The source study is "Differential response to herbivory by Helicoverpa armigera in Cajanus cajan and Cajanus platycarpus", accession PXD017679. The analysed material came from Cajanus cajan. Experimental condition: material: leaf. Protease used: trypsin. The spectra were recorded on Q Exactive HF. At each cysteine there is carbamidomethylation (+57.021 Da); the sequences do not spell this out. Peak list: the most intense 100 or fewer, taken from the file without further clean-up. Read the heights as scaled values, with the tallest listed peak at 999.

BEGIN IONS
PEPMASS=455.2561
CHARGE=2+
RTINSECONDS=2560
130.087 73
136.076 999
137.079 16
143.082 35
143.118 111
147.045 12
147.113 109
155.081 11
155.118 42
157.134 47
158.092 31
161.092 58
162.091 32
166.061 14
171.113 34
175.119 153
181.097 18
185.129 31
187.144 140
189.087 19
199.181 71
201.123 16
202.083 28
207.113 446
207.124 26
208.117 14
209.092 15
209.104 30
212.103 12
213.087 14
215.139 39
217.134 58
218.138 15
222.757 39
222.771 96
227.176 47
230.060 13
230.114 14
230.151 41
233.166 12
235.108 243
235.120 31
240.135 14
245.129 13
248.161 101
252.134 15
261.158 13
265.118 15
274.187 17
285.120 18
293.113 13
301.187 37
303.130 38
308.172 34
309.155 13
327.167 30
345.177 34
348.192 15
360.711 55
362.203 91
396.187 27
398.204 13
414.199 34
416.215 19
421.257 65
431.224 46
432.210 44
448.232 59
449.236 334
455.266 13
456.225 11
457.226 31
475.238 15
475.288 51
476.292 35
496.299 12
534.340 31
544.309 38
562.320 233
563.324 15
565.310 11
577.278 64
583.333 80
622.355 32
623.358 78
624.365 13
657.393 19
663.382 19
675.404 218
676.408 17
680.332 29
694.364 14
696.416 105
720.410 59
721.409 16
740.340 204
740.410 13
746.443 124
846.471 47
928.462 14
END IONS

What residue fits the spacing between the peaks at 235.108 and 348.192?
Spacing 113.084 -> leucine or isoleucine (L/I), residue mass 113.084.

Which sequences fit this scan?
YALISNTK
P(correct): 99%

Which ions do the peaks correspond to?
130.087 [y1-NH3]; 136.076 [imm Y]; 137.079 [imm Y 13C]; 147.113 [y1]; 157.134 [int. AL-CO]; 185.129 [int. AL]; 199.181 [int. LI-CO]; 201.123 [int. IS]; 202.083 [int. SN]; 207.113 [a2]; 208.117 [a2 13C]; 227.176 [int. LI]; 230.151 [y2-H2O]; 235.108 [b2]; 248.161 [y2]; 285.120 [int. SNT-H2O]; 303.130 [int. SNT]; 345.177 [y3-NH3]; 348.192 [b3]; 362.203 [y3]; 416.215 [int. ISNT]; 431.224 [y4-H2O]; 432.210 [y4-NH3]; 449.236 [y4]; 544.309 [y5-H2O]; 562.320 [y5]; 563.324 [y5 13C]; 657.393 [y6-H2O]; 675.404 [y6]; 676.408 [y6 13C]; 746.443 [y7]

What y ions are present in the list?
y1, y2, y3, y4, y5, y6 and y7.

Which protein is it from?
GDSL esterase/lipase At5g14450 family (KK1_002852, A0A151SPB5), residues 290 to 297.

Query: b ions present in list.
b2 and b3.